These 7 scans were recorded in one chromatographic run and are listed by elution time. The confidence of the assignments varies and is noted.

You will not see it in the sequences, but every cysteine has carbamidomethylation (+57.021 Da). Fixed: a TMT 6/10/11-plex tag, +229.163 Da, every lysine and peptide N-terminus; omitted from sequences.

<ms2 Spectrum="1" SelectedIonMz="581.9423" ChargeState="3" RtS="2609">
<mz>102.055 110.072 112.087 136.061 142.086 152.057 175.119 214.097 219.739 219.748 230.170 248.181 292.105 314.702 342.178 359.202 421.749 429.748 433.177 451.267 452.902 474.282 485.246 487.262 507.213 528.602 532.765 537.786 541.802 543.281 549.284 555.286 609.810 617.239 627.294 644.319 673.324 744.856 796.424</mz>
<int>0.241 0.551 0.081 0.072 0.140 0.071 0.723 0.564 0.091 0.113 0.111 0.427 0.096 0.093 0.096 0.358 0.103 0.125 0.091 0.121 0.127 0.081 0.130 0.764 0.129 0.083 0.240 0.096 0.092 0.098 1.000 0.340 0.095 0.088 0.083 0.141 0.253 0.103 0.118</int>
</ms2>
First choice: RLETEDTSGS(ph)PSR
ID confidence: 0.98
Mods: phosphorylation on S10
Monoisotopic mass: 1742.8039 Da
Backbone bonds with an ion: 7 of 12
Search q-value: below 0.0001
From protein: Lamin-B2 (Lmnb2, P21619)
Stretches of unproven order: R1-E3, T4-E5, S8-G9, P11-S12
Labelled peaks: 549.284: precursor-H3PO4^3, 487.262: b6^2, 175.119: y1, 359.202: y3, 673.324: y7-H3PO4, 102.055: immonium E, 644.319: b10-H3PO4^2, 485.246: y5-H3PO4, 429.748: b5^2, 230.170: cleaved tag, 537.786: b7^2, 342.178: y3-NH3, 609.810: b9^2, 314.702: b3^2, 112.087: immonium R-NH3

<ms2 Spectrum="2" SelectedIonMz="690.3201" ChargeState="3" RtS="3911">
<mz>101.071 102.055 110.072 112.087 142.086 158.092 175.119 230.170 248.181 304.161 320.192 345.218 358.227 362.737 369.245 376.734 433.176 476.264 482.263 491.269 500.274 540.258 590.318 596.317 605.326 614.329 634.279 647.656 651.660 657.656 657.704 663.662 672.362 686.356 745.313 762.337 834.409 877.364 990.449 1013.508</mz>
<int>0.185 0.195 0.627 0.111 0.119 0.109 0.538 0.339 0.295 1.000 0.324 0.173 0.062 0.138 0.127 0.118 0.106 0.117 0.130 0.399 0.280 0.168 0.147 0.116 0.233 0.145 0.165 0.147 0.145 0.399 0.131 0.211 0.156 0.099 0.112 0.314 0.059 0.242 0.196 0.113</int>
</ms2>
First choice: RPSS(ph)LNDLDQSQDER
ID confidence: 0.65
Other contenders: RPS(ph)SLNDLDQSQDER (prob. 0.30)
From protein: Janus kinase and microtubule-interacting protein 3 (Jakmip3, Q5DTN8)
Labelled peaks (top candidate): 304.161: y2, 175.119: y1, 491.269: b7-H3PO4^2, 657.656: precursor-H3PO4^3, 230.170: cleaved tag, 320.192: b4-H3PO4^2, 762.337: y6, 877.364: y7, 605.326: b9-H3PO4^2, 990.449: y8, 102.055: immonium E, 101.071: immonium Q, 540.258: b7^2, 634.279: y5, 376.734: b5-H3PO4^2, 745.313: y6-NH3, 112.087: immonium R-NH3, 158.092: y1-NH3, 834.409: b13-H3PO4^2

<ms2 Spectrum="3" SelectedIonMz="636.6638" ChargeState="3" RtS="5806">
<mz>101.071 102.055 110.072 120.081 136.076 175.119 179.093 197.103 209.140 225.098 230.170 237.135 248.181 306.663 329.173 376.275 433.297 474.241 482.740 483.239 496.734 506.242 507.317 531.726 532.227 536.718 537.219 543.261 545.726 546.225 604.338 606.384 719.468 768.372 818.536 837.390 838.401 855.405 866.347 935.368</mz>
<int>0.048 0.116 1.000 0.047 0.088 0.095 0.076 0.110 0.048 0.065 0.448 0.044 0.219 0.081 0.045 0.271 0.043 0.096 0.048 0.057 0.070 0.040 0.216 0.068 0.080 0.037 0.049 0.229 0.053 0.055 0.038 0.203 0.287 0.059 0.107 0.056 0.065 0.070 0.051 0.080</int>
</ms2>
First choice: EDS(ph)PQSHVLVMK
ID confidence: 0.99
Mods: phosphorylation on S3
Monoisotopic mass: 1906.9629 Da
Backbone bonds with an ion: 7 of 11
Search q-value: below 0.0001
From protein: Sodium/potassium-transporting ATPase subunit alpha-2 (Atp1a2, Q6PIE5)
Stretches of unproven order: E1-D2, S3-Q5, S6-H7
Labelled peaks: 110.072: immonium H, 230.170: cleaved tag, 719.468: y4, 376.275: y1, 543.261: b3-H3PO4, 507.317: y2, 606.384: y3, 102.055: immonium E, 197.103: int SH-CO, 818.536: y5, 474.241: b2, 935.368: b6-H2O, 496.734: b7-H3PO4^2, 855.405: b6-H3PO4, 225.098: int SH, 768.372: b5-H3PO4, 546.225: b7^2 iso1, 545.726: b7^2, 866.347: b5, 537.219: b7-H2O^2 iso1, 209.140: int HV-CO, 101.071: immonium Q, 237.135: int HV, 536.718: b7-H2O^2

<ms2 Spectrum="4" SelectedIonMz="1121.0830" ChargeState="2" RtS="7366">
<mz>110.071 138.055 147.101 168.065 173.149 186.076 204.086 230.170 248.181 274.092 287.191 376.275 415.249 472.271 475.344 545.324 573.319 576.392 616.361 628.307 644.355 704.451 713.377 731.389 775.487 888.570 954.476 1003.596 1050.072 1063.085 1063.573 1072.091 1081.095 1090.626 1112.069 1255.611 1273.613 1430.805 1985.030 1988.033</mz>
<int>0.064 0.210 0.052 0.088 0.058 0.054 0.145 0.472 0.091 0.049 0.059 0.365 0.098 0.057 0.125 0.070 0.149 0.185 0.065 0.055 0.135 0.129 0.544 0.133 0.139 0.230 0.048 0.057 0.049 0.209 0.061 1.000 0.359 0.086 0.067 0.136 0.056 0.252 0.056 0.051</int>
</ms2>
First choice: GQGTAS(ph)PGSVSDLAQTVK
ID confidence: 0.85
Other contenders: GQGTASPGS(ph)VSDLAQTVK (prob. 0.15)
Mods: phosphorylation on S6
Monoisotopic mass: 2240.1455 Da
Backbone bonds with an ion: 14 of 17
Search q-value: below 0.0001
From protein: Adenylate cyclase type 9 (Adcy9, P51830)
Stretches of unproven order: P7-V10
Labelled peaks (top candidate): 1072.091: precursor-H3PO4^2, 713.377: b6-H3PO4, 230.170: cleaved tag, 376.275: y1, 1430.805: y12, 888.570: y6, 576.392: y3, 573.319: b4, 775.487: y5, 1255.611: b12-H3PO4, 644.355: b5, 704.451: y4, 475.344: y2, 415.249: b2, 1090.626: y8, 545.324: a4, 1112.069: precursor-H2O^2, 616.361: a5, 287.191: b1, 1003.596: y7, 472.271: b3, 954.476: b9-H3PO4

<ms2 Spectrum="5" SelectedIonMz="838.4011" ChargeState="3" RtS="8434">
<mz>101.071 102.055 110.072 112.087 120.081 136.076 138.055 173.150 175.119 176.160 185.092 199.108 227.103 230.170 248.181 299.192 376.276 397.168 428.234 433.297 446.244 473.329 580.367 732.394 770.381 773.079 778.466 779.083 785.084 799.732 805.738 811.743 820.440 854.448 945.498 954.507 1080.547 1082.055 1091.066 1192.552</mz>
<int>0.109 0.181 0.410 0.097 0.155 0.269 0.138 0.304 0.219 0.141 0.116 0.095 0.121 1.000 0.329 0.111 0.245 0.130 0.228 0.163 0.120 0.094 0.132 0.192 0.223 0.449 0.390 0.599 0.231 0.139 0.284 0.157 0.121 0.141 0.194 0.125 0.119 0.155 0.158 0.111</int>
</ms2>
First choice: S(ph)EPSLEPESFRS(ph)PTFGK
ID confidence: 0.70
Other contenders: SEPS(ph)LEPESFRS(ph)PTFGK (prob. 0.20); S(ph)EPSLEPES(ph)FRSPTFGK (prob. 0.05)
From protein: Palmitoyltransferase ZDHHC5 (Zdhhc5, Q8VDZ4)
Labelled peaks (top candidate): 230.170: cleaved tag, 778.466: y5, 805.738: precursor-H3PO4^3, 376.276: y1, 428.234: b2-H3PO4, 945.498: y15-H3PO4^2, 732.394: y11-H3PO4^2, 102.055: immonium E, 433.297: y2, 120.081: immonium F, 854.448: b6-H3PO4, 580.367: y3, 397.168: b1, 1080.547: b8-H3PO4, 112.087: immonium R-NH3

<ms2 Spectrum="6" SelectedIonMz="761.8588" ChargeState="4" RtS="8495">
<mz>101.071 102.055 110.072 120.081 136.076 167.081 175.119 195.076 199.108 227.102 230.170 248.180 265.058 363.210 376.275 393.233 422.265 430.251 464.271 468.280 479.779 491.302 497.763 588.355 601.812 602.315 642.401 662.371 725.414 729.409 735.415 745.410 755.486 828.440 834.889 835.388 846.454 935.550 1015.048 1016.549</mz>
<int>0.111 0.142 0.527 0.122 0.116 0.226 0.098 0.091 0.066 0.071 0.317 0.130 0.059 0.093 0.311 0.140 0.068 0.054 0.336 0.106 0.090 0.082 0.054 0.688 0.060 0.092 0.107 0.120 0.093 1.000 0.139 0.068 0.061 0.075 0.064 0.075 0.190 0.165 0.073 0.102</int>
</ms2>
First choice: YAPTTT(ph)PS(ph)PEDGFEVQPLHPDK
ID confidence: 0.65
Other contenders: YAPTT(ph)TPS(ph)PEDGFEVQPLHPDK (prob. 0.25)
From protein: Sodium- and chloride-dependent glycine transporter 1 (Slc6a9, P28571)
Labelled peaks (top candidate): 588.355: y3, 110.072: immonium H, 464.271: b2, 230.170: cleaved tag, 376.275: y1, 846.454: b6-H3PO4, 935.550: y6, 102.055: immonium E, 393.233: b1, 120.081: immonium F, 662.371: b4, 136.076: immonium Y, 101.071: immonium Q, 468.280: y6^2, 363.210: y4^2, 725.414: y4, 491.302: y2, 227.102: int PE, 745.410: b5-H2O, 199.108: int PT, 265.058: int PS(ph)

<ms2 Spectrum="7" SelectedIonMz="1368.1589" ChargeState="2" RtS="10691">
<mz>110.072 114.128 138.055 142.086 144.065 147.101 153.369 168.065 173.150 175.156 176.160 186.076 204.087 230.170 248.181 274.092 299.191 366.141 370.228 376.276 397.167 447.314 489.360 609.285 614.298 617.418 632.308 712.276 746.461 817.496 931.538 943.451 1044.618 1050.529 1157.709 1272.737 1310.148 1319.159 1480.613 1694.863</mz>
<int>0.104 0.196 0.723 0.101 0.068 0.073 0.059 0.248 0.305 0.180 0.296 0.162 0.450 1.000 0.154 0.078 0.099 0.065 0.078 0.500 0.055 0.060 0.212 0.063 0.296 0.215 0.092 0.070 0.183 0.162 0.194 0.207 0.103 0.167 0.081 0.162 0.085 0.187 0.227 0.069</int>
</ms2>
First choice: S(ph)AEDLTDGSYDDILNAEQLK
ID confidence: 0.99
Mods: phosphorylation on S1
Monoisotopic mass: 2734.2992 Da
Backbone bonds with an ion: 11 of 19
From protein: Armadillo repeat-containing protein 10 (Armc10, Q9D0L7)
Stretches of unproven order: A2-D4, L5-D11
Labelled peaks: 230.170: cleaved tag, 376.276: y1, 614.298: b4-H3PO4, 617.418: y3, 489.360: y2, 943.451: b7-H3PO4, 931.538: y6, 1319.159: precursor-H3PO4^2, 746.461: y4, 817.496: y5, 1272.737: y9, 1044.618: y7, 1157.709: y8, 370.228: b2-H3PO4, 712.276: b4, 397.167: b1

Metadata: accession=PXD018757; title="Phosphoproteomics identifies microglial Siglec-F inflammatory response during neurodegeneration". The sample comes from Mus musculus. The sample: method: TMT labelled, phosphopeptide enrichment, LC-MS/MS. The digestion used trypsin. Tandem mass spectra were obtained by HCD.